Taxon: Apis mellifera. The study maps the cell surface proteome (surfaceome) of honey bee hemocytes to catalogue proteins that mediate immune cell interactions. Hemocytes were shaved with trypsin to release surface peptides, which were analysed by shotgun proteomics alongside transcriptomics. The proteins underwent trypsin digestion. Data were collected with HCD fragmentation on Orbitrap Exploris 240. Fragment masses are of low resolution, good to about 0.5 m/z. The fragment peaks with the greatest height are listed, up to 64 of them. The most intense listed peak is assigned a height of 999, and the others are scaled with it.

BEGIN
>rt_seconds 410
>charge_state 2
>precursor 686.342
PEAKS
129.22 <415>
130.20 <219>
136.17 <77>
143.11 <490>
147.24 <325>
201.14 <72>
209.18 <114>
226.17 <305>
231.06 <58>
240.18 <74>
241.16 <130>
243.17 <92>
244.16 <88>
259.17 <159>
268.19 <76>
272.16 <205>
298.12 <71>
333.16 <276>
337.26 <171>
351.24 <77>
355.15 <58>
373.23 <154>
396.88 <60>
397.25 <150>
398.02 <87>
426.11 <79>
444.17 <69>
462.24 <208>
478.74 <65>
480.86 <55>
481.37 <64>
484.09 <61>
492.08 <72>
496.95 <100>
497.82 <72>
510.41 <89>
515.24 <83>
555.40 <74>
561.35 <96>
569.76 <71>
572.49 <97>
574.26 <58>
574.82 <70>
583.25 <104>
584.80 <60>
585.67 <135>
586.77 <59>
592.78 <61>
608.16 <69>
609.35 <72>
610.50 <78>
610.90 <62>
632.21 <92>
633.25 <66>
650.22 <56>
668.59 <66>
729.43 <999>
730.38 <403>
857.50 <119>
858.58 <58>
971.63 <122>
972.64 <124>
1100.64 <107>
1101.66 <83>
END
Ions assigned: 147.24 [y1 +K] | 333.16 [y3 +GE] | 462.24 [y4 +E] | 561.35 [y5 +V] | 729.43 [y7 +PA] | 857.50 [y8 +K] | 971.63 [y9 +N] | 1100.64 [y10 +E] | 143.11 [b2 +AA] | 272.16 [b3 +E] | 515.24 [b5 +EN] | 129.22 [y1-H2O] | 259.17 [y2-NH3] | 444.17 [y4-H2O] | 373.23 [a4] | 730.38 [y7 isotope] | 858.58 [y8 isotope] | 1101.66 [y10 isotope]
Candidate: AAEENKPAVEGEK
How sure: 0.99
Modifications: none
Molecular formula: C57H94N16O23
Cleavages seen: 9 of 12
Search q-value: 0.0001
From protein: Neurofilament heavy polypeptide (LOC725960, A0A7M7FZR7)
Position in protein: 309-321
Species: Apis mellifera
Precursor neutral mass: 1370.669 Da